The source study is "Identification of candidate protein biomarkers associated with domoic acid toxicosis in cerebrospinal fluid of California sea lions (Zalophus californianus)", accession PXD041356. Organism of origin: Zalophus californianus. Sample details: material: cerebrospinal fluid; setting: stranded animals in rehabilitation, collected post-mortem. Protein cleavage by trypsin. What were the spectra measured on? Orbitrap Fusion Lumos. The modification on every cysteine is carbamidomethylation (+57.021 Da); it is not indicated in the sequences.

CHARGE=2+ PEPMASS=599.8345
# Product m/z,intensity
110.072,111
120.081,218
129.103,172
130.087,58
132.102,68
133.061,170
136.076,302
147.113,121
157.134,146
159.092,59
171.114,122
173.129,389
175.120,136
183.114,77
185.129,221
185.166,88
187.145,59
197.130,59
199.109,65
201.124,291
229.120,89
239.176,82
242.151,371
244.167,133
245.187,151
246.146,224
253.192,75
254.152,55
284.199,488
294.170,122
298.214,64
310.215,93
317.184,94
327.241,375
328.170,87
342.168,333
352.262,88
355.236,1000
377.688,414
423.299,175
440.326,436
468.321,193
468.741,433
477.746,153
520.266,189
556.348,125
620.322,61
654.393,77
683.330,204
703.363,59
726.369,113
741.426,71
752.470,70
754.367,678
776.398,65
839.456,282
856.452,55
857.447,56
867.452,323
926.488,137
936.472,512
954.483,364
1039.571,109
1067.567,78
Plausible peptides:
* RHPEYAISLL: 0.99
Modified residues: none
Chemical formula: C55H87N15O15
Intensity explained: 41%
Bonds covered: 7 of 9
From protein: Albumin (ALB, A0A6J2DJK1)
Protein's organism: Zalophus californianus
Specificity: one end was not made by the enzyme
Order not fixed by the main ion series: R1-H2, P3-E4
Ion assignments: 132.10 y(1) +L, 245.19 y(2) +L, 294.17 b(2) +RH, 520.27 b(4) +PE, 683.33 b(5) +Y, 342.17 b(5)++, 754.37 b(6) +A, 377.69 b(6)++, 867.45 b(7) +I, 954.48 b(8) +S, 477.75 b(8)++, 1067.57 b(9) +L, 936.47 b(8)-H2O, 468.74 b(8)-H2O++, 726.37 a(6), 839.46 a(7), 926.49 a(8), 1039.57 a(9), 110.07 immonium H, 136.08 immonium Y